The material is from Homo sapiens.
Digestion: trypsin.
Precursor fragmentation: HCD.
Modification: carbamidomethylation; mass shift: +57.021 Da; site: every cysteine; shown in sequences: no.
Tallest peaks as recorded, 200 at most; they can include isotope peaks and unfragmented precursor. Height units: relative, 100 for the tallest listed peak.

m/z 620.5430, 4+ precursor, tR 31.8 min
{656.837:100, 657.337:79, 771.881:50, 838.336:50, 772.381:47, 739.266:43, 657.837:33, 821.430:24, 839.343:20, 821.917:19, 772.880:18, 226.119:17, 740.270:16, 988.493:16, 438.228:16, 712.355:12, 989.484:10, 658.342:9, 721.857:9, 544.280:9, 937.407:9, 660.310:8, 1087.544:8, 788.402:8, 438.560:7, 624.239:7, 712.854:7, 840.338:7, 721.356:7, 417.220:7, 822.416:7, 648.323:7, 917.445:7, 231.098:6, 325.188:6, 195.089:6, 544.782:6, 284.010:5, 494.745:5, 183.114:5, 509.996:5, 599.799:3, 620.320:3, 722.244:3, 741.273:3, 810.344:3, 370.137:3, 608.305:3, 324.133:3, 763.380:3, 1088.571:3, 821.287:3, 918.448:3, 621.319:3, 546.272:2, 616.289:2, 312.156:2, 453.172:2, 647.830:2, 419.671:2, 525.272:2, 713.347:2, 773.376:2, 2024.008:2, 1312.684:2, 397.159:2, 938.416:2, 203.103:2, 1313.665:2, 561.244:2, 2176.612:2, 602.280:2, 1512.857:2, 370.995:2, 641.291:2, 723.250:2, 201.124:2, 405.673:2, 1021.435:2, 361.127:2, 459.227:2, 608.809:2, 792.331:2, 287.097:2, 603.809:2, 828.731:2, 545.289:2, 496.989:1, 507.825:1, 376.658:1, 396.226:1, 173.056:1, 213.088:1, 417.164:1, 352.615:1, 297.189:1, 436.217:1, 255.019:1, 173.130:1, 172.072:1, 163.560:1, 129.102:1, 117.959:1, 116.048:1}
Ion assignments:
* 172.072 = int NG
* 173.056 = int GD
* 173.130 = int VT-CO
* 183.114 = int VT-H2O
* 195.089 = b2
* 201.124 = int VT
* 203.103 = int TE-CO
* 213.088 = int TE-H2O
* 226.119 = int PQ
* 231.098 = int TE
* 287.097 = int NGD
* 324.133 = b3
* 325.188 = int PQV
* 361.127 = b7-H2O^2
* 370.137 = b7^2
* 396.226 = int PQVA
* 417.220 = y4
* 419.671 = b8^2
* 438.228 = y12^3
* 438.560 = y12^3 iso1
* 453.172 = b4
* 459.227 = y8^2
* 494.745 = y9^2
* 525.272 = int PQVAE
* 544.280 = y10^2
* 544.782 = y10^2 iso1
* 545.289 = y10^2 iso2
* 546.272 = y5
* 599.799 = y11-NH3^2
* 608.305 = y11^2
* 608.809 = y11^2 iso1
* 616.289 = p-NH3^4
* 624.239 = b6
* 647.830 = y12-H2O^2
* 648.323 = y12-NH3^2
* 656.837 = y12^2
* 657.337 = y12^2 iso1
* 657.837 = y12^2 iso2
* 658.342 = y12^2 iso3
* 660.310 = y6
* 712.355 = y13-H2O^2
* 712.854 = y13-H2O^2 iso1
* 721.356 = y13^2
* 721.857 = y13^2 iso1
* 722.244 = b7-NH3
* 723.250 = b7-NH3 iso1
* 739.266 = b7
* 740.270 = b7 iso1
* 741.273 = b7 iso2
* 771.881 = y14^2
* 772.381 = y14^2 iso1
* 772.880 = y14^2 iso2
* 773.376 = y14^2 iso3
* 788.402 = y7
* 810.344 = a8
* 838.336 = b8
* 839.343 = b8 iso1
* 917.445 = y8
* 918.448 = y8 iso1
* 937.407 = b9
* 938.416 = b9 iso1
* 988.493 = y9
* 1021.435 = b10-NH3
* 1087.544 = y10
Sequences that fit:
* GHEENGDVVTEPQVAEKNEANGR 99%
PTMs: none
Elemental formula: C100H159N33O41
Calculated mass: 2478.1371 Da
Mass error: +2.3 ppm
Share of listed intensity explained: 84%
Protein match: ATP-binding cassette sub-family F member 2 (ABCF2, Q9UG63)
Residues: 26-48
Species: Homo sapiens
Measured neutral mass: 2478.143 Da
Stretches of unproven order: G1-H2, N5-G6, A20-R23